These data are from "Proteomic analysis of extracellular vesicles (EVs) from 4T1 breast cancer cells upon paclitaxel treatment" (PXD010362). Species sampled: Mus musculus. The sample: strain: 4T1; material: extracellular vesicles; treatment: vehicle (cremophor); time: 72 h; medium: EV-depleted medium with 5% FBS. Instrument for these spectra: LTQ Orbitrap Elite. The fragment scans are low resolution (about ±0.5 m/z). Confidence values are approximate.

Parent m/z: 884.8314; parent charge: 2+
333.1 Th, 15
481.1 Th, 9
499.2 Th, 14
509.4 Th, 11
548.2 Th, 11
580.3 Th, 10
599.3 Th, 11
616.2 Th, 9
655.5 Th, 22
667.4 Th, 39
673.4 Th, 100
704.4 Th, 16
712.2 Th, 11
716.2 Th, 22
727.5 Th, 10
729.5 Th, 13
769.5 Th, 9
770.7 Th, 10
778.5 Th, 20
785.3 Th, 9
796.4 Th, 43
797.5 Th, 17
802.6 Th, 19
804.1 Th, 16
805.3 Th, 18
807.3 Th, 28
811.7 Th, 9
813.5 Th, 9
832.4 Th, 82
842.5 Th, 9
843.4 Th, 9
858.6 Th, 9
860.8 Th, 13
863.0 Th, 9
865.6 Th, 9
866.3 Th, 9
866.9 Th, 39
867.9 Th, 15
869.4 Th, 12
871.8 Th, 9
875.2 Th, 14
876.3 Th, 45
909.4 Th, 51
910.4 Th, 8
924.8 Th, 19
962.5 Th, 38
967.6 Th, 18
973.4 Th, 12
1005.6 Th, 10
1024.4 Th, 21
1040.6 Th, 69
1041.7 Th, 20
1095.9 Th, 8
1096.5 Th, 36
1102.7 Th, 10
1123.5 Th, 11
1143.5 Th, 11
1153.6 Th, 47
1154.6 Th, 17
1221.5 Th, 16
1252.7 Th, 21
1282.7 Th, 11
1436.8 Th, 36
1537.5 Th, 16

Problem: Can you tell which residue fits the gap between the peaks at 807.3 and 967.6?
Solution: They sit 160.3 apart, and that matches cysteine (C) with carbamidomethylation (residue mass 160.0).

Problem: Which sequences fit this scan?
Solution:
1) [Ammonia-loss]-C[Carbamidomethyl]SMGEC[Carbamidomethyl]VC[Carbamidomethyl]EPGWTGR 99%

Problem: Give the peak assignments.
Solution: y6 at 673.4, y8 at 962.5, b12 at 1436.8, b9 at 1096.5, b7 at 807.3, y6-H2O at 655.5, y7 at 802.6, b8 at 967.6, b13 at 1537.5, y10 at 1221.5, y12++ at 704.4, b5 at 548.2, y14++ at 813.5